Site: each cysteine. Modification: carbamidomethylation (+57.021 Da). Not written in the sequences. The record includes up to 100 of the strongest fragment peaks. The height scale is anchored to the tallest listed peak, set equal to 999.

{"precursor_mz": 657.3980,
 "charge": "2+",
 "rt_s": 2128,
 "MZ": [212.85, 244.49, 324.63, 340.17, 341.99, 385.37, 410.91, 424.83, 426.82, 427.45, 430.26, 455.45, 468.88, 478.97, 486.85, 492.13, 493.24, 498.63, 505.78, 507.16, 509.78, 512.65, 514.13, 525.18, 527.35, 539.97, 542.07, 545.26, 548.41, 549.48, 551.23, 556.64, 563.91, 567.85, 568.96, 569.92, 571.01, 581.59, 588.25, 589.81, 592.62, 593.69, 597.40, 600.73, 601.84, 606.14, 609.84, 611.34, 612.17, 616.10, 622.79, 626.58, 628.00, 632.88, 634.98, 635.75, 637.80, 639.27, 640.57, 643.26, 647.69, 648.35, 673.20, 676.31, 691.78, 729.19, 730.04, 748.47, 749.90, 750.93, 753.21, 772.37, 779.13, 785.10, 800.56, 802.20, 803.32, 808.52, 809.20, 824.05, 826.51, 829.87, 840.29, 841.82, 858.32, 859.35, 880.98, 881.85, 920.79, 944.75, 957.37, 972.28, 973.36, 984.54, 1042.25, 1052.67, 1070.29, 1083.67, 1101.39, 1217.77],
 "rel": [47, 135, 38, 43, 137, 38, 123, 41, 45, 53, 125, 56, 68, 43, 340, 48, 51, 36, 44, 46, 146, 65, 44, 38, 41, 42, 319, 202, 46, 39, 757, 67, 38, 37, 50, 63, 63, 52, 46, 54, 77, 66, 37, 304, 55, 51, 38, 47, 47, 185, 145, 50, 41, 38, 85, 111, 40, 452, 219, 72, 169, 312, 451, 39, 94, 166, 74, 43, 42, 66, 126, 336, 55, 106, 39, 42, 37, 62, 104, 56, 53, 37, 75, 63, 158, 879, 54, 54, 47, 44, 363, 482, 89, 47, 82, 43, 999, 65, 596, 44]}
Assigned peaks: 212.85 = b2+; 341.99 = b3+; 430.26 = y8++; 486.85 = y9++; 514.13 = a5+; 542.07 = b5+; 545.26 = y5+; 551.23 = y10++; 600.73 = y11++; 648.35 = precursor-H2O++; 673.20 = y6+; 772.37 = y7+; 809.20 = b8-NH3+; 859.35 = y8+; 957.37 = b9+; 972.28 = y9+; 973.36 = y9+ M+1; 1070.29 = b10+; 1101.39 = y10+
Likeliest peptide: LVELSVKGMLPK
Estimated probability: 99%
PTMs: none | Elemental formula: C60H108N14O16S | Theoretical neutral mass: 1312.7788 Da | Error: +2.0 ppm | Cleavages seen: 9 of 11 | Protein match: Large ribosomal subunit protein uL13 (rplM, A0A2T5IHD5) | Organism: Trichococcus patagoniensis | Order not fixed by the main ion series: G8-M9, P11-K12

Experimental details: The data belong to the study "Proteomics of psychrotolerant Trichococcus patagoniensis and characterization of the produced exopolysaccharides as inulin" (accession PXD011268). Origin (species): Trichococcus patagoniensis. Protease for the digest: trypsin. Acquisition details: instrument LTQ Orbitrap, fragmentation CID. Fragment tolerance: 0.5 m/z.